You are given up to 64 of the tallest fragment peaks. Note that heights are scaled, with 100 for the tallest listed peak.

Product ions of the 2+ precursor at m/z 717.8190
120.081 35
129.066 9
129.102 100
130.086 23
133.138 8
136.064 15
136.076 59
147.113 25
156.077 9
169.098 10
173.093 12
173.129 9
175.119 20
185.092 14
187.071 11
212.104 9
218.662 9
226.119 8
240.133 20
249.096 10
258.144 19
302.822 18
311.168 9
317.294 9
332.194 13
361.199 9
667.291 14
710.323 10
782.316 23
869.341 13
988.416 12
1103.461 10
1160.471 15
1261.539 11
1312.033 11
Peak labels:
ion	m/z
y1	147.11
y3	332.19
b5	667.29
b6	782.32
b7	869.34
b9	1103.46
b10	1160.47
y1-H2O	129.10
y1-NH3	130.09
y2-NH3	258.14
a3	361.20
Imm-F	120.08
Imm-Y	136.08
Possible peptides: {"MRTYDDSFSGQK": "very strong"}
Mods: none
Chemical formula: C60H91N17O22S
Mass error: -0.8 ppm
Intensity explained: 59%
Backbone bonds with an ion: 6 of 11
Measured neutral mass: 1433.623 Da

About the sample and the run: Digestion of the proteins employed trypsin. Mass spectrometer used: Q Exactive HF.